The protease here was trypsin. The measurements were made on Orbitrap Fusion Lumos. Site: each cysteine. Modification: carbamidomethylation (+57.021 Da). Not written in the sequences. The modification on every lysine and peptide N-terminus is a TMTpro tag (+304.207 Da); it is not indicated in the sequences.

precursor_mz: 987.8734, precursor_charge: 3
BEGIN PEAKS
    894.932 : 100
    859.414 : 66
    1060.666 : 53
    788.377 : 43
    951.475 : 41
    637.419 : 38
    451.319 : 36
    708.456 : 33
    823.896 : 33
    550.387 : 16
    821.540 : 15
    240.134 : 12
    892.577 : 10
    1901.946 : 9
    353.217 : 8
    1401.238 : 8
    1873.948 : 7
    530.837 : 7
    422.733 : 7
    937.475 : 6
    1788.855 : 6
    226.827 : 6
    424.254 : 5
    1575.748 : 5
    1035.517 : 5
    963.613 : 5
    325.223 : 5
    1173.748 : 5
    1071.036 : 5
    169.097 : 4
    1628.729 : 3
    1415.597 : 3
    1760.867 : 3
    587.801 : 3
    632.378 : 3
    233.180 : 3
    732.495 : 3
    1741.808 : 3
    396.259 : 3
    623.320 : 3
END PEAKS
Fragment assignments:
451.319  y1
550.387  y2
637.419  y3
708.456  y4
821.540  y5
892.577  y6
963.613  y7
1060.666  y8
530.837  y8²⁺
1173.748  y9
632.378  b4
422.733  b6²⁺
587.801  b9²⁺
623.320  b10²⁺
1575.748  b14
788.377  b14²⁺
823.896  b15²⁺
859.414  b16²⁺
1788.855  b17
894.932  b17²⁺
1901.946  b18
951.475  b18²⁺
1035.517  b20²⁺
1071.036  b21²⁺
1760.867  a17
1873.948  a18
169.097  int. PA
240.134  int. PAA
353.217  int. AALP
424.254  int. PAALA
Proposed sequence: GGGRPDMAQAGGTDAAALPAALASVK - near certain
PTMs: only the fixed ones | Theoretical neutral mass: 2960.5999 Da | Mass error: -0.5 ppm | Explained intensity: 93% | Observed mass: 2960.598 Da | Order not fixed by the main ion series: G1-R4, P5-D6, M7-Q9, G11-D14